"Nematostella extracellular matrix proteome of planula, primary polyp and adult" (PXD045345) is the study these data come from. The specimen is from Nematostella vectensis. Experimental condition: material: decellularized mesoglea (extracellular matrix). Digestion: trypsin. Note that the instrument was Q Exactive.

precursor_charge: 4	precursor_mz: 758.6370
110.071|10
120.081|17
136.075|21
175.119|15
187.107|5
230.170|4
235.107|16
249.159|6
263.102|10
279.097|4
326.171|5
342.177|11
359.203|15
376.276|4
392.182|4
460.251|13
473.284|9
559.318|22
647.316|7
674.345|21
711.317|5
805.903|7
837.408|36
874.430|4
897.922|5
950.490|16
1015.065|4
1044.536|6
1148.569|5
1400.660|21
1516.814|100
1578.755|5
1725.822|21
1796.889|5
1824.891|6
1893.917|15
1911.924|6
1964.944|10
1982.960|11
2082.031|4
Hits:
1. FDDGDK(tmt)IQHDPLDVSAVIYDVTPSR, 99%
Modified residues: a TMT 6/10/11-plex tag on K6
Theoretical neutral mass: 3030.5137 Da
Mass error: +1.7 ppm
Share of listed intensity explained: 70%
Bond coverage: 15 of 24
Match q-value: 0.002
Protein match: Tudor domain-containing protein (NEMVEDRAFT_v1g247841, A7SWQ8)
Protein positions: 206-230
Organism: Nematostella vectensis
Order not fixed by the main ion series: F1-D2, D3-Q8, H9-D10, P11-L12, P23-S24
Explained peaks:
H immonium	110.071
F immonium	120.081
Y immonium	136.075
y1	175.119
int. VS	187.107
cleaved tag	230.170
a2	235.107
b2	263.102
int. YD	279.097
int. DPL	326.171
y3-NH3	342.177
y3	359.203
int. IYD	392.182
y4	460.251
y5	559.318
y6	674.345
b12++	805.903
y7	837.408
y8	950.490
b8	1148.569
b10	1400.660
b13	1725.822
a14	1796.889
b14	1824.891
b15-H2O	1893.917
b15	1911.924
b16-H2O	1964.944
b16	1982.960
b17	2082.031